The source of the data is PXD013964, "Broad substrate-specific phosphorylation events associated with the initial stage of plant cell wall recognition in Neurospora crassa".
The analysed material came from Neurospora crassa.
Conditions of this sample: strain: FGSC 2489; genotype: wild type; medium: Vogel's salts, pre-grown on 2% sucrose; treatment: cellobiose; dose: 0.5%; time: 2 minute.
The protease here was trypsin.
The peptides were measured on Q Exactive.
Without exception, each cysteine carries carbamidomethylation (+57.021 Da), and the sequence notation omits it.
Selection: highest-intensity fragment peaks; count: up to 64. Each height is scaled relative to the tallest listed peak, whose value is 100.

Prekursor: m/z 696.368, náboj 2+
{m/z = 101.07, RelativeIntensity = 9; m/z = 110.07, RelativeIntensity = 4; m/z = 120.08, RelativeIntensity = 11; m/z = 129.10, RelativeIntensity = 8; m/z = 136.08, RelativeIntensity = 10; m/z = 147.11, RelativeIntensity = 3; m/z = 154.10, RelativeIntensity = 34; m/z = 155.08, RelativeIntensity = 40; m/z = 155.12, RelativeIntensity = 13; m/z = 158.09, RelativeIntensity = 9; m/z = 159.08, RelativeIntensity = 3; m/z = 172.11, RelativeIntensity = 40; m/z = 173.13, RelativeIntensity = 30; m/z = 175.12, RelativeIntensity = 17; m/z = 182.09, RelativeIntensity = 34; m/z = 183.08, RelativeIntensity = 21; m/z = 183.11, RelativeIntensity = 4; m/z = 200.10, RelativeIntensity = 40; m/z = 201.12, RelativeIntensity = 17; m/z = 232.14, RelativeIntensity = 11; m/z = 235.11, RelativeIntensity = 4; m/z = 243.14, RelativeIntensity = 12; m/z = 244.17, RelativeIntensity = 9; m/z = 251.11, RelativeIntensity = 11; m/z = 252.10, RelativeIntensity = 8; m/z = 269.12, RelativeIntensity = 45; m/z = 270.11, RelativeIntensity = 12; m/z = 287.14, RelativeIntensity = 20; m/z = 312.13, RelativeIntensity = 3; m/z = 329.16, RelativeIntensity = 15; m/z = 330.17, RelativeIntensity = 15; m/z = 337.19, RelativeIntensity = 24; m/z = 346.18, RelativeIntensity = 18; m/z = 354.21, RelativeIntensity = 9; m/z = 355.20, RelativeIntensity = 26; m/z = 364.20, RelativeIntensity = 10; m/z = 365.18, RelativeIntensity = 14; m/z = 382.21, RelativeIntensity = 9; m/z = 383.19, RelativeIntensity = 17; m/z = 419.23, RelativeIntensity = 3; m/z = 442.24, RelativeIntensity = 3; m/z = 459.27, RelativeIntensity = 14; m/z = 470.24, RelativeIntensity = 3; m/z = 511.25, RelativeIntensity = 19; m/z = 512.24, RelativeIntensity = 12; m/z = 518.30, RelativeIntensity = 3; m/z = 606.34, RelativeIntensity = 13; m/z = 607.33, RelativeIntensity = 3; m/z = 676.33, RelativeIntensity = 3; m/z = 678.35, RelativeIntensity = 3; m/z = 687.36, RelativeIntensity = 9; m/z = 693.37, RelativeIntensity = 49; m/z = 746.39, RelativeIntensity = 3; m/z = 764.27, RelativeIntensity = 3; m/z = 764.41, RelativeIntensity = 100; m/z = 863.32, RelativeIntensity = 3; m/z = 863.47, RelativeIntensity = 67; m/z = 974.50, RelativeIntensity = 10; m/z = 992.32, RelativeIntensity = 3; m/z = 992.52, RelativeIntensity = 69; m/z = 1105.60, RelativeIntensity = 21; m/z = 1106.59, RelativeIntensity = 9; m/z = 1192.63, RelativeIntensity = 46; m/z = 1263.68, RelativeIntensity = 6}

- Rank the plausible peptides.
  QASIEVASFINGR
P(correct): 0.99

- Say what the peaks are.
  {"y1": 175.12, "y2": 232.14, "y3": 346.18, "y4": 459.27, "y5": 606.34, "y6": 693.37, "y7": 764.41, "y8": 863.47, "y9": 992.52, "y10": 1105.60, "y11": 1192.63, "y12": 1263.68, "b2": 200.10, "b3": 287.14, "y1-NH3": 158.09, "y3-NH3": 329.16, "y4-NH3": 442.24, "y7-H2O": 746.39, "y9-H2O": 974.50, "b2-H2O": 182.09, "b2-NH3": 183.08, "b3-H2O": 269.12, "b3-NH3": 270.11, "b4-H2O": 382.21, "b4-NH3": 383.19, "b5-H2O": 511.25, "b5-NH3": 512.24, "a1": 101.07, "a2": 172.11, "precursor-H2O^2": 687.36, "int AS": 159.08, "int SI-CO": 173.13, "int SI-H2O": 183.11, "int SI": 201.12, "int SF": 235.11, "int IE": 243.14, "int SIE": 330.17, "int ASFI": 419.23, "F immonium": 120.08}

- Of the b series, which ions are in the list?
  b2 and b3.

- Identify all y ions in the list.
  y1, y2, y3, y4, y5, y6, y7, y8, y9, y10, y11 and y12.

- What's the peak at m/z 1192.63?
  The signal at m/z 1192.63 is annotated y11: the last 11 residues (SIEVASFINGR), charge 1+.